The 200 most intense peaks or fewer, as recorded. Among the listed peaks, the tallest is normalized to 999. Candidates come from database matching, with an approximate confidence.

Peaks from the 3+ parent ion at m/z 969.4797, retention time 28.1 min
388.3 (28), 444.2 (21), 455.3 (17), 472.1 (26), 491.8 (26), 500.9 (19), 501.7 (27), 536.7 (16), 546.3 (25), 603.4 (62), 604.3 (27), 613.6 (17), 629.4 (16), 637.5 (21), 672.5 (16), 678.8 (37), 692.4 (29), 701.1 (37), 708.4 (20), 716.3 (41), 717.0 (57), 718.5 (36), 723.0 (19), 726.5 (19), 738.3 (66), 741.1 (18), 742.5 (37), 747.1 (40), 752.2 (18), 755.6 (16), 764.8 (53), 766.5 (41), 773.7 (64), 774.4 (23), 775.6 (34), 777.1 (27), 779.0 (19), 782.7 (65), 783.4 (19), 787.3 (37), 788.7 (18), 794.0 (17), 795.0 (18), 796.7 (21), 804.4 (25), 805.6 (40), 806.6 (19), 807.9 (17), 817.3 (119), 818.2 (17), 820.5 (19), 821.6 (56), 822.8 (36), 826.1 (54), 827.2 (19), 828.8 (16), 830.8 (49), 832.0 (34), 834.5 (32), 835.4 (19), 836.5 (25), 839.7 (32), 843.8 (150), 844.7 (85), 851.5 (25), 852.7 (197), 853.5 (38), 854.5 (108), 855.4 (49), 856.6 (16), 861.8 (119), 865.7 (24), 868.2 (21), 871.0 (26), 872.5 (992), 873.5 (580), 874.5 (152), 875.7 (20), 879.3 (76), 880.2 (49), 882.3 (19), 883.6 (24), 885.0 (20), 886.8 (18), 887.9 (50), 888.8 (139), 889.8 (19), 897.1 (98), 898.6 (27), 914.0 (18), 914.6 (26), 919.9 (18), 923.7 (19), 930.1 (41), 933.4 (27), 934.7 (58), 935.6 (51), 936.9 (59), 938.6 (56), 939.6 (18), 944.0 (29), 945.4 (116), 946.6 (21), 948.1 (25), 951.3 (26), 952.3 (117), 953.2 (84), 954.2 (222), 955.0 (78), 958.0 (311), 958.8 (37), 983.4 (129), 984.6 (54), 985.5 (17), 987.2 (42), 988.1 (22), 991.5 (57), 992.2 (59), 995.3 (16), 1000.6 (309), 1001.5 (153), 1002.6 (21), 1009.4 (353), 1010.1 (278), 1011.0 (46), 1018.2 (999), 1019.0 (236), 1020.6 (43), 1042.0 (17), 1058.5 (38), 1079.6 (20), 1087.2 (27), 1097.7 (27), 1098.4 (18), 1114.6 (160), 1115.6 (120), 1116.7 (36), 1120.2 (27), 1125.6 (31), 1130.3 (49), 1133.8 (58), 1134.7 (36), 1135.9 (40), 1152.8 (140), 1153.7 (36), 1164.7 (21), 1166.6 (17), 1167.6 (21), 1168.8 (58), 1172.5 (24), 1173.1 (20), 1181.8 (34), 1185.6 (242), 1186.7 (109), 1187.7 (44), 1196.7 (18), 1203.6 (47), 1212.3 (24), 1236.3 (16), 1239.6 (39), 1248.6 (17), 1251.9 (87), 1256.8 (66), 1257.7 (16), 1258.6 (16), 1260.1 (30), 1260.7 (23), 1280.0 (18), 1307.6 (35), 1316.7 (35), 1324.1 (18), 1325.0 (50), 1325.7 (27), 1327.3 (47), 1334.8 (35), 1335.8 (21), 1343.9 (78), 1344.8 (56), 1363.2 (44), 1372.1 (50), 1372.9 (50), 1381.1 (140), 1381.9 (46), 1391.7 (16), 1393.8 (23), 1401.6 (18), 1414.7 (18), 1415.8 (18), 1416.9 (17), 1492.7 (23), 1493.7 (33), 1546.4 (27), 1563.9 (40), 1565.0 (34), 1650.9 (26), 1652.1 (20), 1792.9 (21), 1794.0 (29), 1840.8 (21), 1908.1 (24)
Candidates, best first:
1. IGSNLYRESLNSGTASAANQPGDGGTGALK (99%)
Calculated mass: 2905.4166 Da
Precursor mass error: +0.2 ppm
Share of listed intensity explained: 46%
Taxon: Bacillus subtilis
Observed mass: 2905.417 Da
Identified fragments:
ion	m/z
y6	546.3
y7	603.4
y8	718.5
y10	872.5
y11	1000.6
y12	1114.6
y13	1185.6
b7	804.4
b8	933.4
b9	1020.6
b10	1133.8
b12	1334.8
b14	1492.7
b15	1563.9
b16	1650.9
b17(2+)	861.8
b18	1792.9
b18(2+)	897.1
b19(2+)	954.2
b20(2+)	1018.2
b23(2+)	1152.8
b29(2+)	1381.1
y10-18	854.5
b17-18(2+)	852.7
b19-18(2+) or b19-17(2+)	945.4
b20-18(2+) or b20-17(2+)	1009.4
y7 isotope	604.3
y10-18 isotope	855.4
y10 isotope	873.5
y11 isotope	1001.5
b10 isotope	1134.7
y13 isotope	1186.7
b12 isotope	1335.8
b15 isotope	1565.0
b16 isotope	1652.1

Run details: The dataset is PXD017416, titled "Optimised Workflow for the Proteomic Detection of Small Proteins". Sample source (organism): Bacillus subtilis subsp. subtilis str. 168. Conditions of this sample: strain: 168 trp+; material: cells (intracellular proteins); extract: Lys-C digest; method: LTQ Orbitrap Elite, CID. Fragmentation was carried out by CID. Expect fragment mass errors of up to 0.5 m/z.